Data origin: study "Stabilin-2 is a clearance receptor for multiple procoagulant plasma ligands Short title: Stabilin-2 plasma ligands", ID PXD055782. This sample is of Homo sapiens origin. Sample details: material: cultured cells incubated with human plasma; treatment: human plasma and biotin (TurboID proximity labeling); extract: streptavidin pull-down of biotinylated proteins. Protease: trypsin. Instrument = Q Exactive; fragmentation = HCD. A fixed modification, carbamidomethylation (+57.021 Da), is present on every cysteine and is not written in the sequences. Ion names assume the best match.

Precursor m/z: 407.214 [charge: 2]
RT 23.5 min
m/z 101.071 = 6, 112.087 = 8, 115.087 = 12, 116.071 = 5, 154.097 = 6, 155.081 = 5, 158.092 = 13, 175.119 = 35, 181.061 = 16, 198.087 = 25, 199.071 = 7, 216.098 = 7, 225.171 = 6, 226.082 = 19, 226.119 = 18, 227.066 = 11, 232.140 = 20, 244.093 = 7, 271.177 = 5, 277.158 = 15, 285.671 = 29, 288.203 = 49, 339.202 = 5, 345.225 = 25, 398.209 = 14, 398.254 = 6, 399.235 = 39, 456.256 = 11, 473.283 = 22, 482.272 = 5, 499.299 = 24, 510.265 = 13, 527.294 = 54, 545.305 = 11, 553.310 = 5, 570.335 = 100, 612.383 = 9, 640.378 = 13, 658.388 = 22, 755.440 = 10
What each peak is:
175.119 y1 +R
232.140 y2 +G
345.225 y3 +L
473.283 y4 +Q
570.335 y5 +P
285.671 y5(2+)
244.093 b2 +QD
158.092 y1-NH3
456.256 y4-NH3
553.310 y5-NH3
277.158 y5-NH3(2+)
226.082 b2-H2O
227.066 b2-NH3
101.071 a1
216.098 a2
398.209 parent-H2O(2+)
226.119 internal PQ
339.202 internal PQL
112.087 imm. R-NH3
Matches:
1. QDPQLGR (99%)
Mods: none
Calculated monoisotopic mass: 812.4141 Da
Matched intensity: 52%
Bond coverage: 5 of 6
Protein match: Nucleotide exchange factor SIL1 (SIL1, Q9H173)
Further peaks fit a co-eluting peptide: RLEAGLR/2 at m/z 407.75, with y2 288.203, b3 399.235, b5 527.294, y5 545.305, b6 640.378, y6 658.388